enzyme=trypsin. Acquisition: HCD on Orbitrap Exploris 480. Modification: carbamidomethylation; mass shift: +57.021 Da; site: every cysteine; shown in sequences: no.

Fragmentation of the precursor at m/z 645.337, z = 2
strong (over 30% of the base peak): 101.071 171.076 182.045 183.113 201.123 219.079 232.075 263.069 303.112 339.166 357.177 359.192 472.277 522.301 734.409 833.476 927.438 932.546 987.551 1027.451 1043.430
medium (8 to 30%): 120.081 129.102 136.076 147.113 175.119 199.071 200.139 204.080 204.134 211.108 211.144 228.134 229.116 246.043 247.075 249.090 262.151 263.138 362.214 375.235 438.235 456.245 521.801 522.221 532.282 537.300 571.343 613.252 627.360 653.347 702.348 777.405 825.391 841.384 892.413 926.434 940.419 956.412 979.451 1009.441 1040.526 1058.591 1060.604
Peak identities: y1+ at 147.11 | y2+ at 204.13 | y9+ at 987.55 | y10+ at 1058.59 | b2+ at 232.08 | b3+ at 303.11 | y1-H2O+ at 129.10 | a2+ at 204.08 | immonium F at 120.08
Hits:
1) CAAPLLFDTPGK - fairly confident
Monoisotopic mass: 1288.6486 Da
Cleavages seen: 4 of 11
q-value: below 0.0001
From protein: Restriction endonuclease (DWX27_07580, A0AAQ0RTW8)
Location: 43-54
Organism: Bacteroides intestinalis
Neutral mass: 1288.659 Da